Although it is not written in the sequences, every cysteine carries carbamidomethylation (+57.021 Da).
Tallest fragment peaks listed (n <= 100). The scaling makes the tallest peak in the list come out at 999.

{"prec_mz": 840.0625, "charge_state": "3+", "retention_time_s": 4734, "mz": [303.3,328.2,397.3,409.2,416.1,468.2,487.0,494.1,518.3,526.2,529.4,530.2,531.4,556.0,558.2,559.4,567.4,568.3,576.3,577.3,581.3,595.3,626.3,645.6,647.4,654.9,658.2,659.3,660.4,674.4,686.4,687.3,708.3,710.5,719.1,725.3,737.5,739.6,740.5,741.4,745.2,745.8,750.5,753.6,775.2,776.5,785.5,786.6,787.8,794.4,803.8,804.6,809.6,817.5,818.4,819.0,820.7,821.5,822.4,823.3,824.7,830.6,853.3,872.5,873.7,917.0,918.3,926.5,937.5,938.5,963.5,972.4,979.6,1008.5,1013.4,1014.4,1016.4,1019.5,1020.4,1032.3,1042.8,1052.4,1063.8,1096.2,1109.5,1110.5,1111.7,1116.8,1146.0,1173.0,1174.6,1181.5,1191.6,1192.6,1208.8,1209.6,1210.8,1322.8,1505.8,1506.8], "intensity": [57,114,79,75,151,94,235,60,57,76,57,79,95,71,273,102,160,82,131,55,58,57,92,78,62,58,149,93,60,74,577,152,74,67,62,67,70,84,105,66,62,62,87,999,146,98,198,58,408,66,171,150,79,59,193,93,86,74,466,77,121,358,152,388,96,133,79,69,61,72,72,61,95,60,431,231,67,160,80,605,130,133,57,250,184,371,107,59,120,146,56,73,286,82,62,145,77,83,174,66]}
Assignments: 303.3 [y2 +QR], 416.1 [y3 +I], 558.2 [y5 +AA], 686.4 [y6 +Q], 785.5 [y7 +V], 872.5 [y8 +S], 1019.5 [y9 +F], 1191.6 [y11 +GD], 1505.8 [y14 +PGC], 753.6 [y14++], 926.5 [y16++ +WC], 1032.3 [y18++ +PN], 1096.2 [y19++ +K], 1146.0 [y20++ +V], 328.2 [b3 +NNV], 853.3 [b7], 1013.4 [b8 +C], 1110.5 [b9 +P], 750.5 [b13++], 917.0 [b16++ +FSV], 1016.4 [b18++ +QA], 1052.4 [b19++ +A], 1173.0 [b21++ +IQ], 559.4 [y5 13C], 687.3 [y6 13C], 786.6 [y7 13C], 873.7 [y8 13C], 1014.4 [b8 13C], 1020.4 [y9 13C], 1192.6 [y11 13C], 1506.8 [y14 13C]
Rank 1: NNVKPNWCPGCGDFSVQAAIQR
Confidence: 0.99
Other candidates: nothing close
Modified residues: only the fixed ones
Formula: C107H164N34O33S2
Explained intensity: 49%
Bonds covered: 17 of 21
Protein match: 2-oxoglutarate ferredoxin oxidoreductase subunit beta (HNR31_003390, A0A7V9Z9I2)
Location: 9-30
Organism: Thermaerobacillus caldiproteolyticus
Order taken from the database: P5-N6, G10-C11, G12-D13

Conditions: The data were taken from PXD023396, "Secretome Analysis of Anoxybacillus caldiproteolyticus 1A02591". organism=Thermaerobacillus caldiproteolyticus. Culture supernatant after 12 h at 55°C in casein medium; proteins precipitated with TCA/acetone, denatured in guanidine-HCl, reduced, alkylated, trypsin digested, ZipTip C18 desalted; LC-MS/MS on LTQ Orbitrap Elite. Conditions of this sample: strain: 1A02591; material: culture supernatant (secretome); medium: casein medium (0.3% casein, 0.2% yeast extract, artificial seawater, pH 7.5); time: 12 h growth at 55°C; extract: TCA/acetone precipitated proteins, trypsin digest; genome: JAEILW000000000. The sample was digested using trypsin. The instrument was LTQ Orbitrap Elite, and the fragmentation method was CID. Fragment tolerance: 0.5 m/z.